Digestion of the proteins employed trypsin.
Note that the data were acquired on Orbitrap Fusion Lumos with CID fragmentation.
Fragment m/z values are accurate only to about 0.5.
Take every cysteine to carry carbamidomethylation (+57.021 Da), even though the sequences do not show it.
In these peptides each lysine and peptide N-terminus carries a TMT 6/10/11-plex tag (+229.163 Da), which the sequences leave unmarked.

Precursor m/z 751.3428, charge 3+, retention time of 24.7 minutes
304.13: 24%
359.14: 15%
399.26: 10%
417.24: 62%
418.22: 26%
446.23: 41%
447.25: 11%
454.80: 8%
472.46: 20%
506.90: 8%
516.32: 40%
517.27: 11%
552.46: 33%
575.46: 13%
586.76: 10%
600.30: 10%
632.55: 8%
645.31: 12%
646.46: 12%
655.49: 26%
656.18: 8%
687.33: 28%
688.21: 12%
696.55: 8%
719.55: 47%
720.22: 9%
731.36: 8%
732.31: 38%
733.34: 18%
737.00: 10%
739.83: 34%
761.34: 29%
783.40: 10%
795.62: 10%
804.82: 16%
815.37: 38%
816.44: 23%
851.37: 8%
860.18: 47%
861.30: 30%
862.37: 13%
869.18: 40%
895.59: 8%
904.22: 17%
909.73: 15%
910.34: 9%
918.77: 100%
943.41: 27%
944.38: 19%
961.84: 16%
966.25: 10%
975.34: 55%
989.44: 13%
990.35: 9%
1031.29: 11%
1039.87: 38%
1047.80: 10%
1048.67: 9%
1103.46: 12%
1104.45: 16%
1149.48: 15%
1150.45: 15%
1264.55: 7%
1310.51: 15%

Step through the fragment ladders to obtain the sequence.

The precursor appears at m/z 751.3428 with charge 3+; its neutral mass is 2251.007 Da.

y ions, from the C-terminus, starting at water plus a proton (19.018):
y2 304.13: +285.11 = a mass that would fit E + R, or V + W
y3 417.24: +113.11 = L/I
y4 516.32: +99.08 = V
y5 645.31: +128.99 = E
y6 732.31: +87.00 = S
y8 989.44: +257.13 = a mass that would fit A + W, or C(+57.02) + P, or E + Q, or R + T
y9 1149.48: +160.04 = C(+57.02)
From the last y ion to the whole peptide (MH+): 1102.53 = a gap that this step does not resolve

Take a proton (1.007) as the start and read the b series from the N-terminus:
b1 359.14: +358.13 = E with the terminal +229.16
b2 446.23: +87.09 = S
b4 600.30: +154.07 = a mass that would fit G + P
b5 687.33: +87.03 = S
b6 815.37: +128.04 = Q
b7 943.41: +128.04 = Q
b8 1103.46: +160.05 = C(+57.02)

So far the sequence reads ES[154.07]SQQCC[257.13]SEVL[285.11], with masses in place of the unread parts. L stands for leucine or isoleucine, which have the same mass.

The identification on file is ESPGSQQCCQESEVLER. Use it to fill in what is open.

154.07 = PG (calculated 154.074)
257.13 = QE (calculated 257.101)
285.11 = ER (calculated 285.144)
Peptide mass: 2251.005 Da (calculated).

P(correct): 0.99
What each peak is: y2 = 304.13; y3 = 417.24; y4 = 516.32; y5 = 645.31; y6 = 732.31; y8 = 989.44; y9 = 1149.48; y9²⁺ = 575.46; y10²⁺ = 655.49; y11²⁺ = 719.55; y12²⁺ = 783.40; b1 = 359.14; b2 = 446.23; b4 = 600.30; b5 = 687.33; b6 = 815.37; b7 = 943.41; b8 = 1103.46; b8²⁺ = 552.46; b9²⁺ = 632.55; b10²⁺ = 696.55; b12²⁺ = 804.82; b13²⁺ = 869.18; b14²⁺ = 918.77; b15²⁺ = 975.34; b16²⁺ = 1039.87; b2 13C = 447.25; y4 13C = 517.27; b5 13C = 688.21; y6 13C = 733.34; b6 13C = 816.44; b7 13C = 944.38; y8 13C = 990.35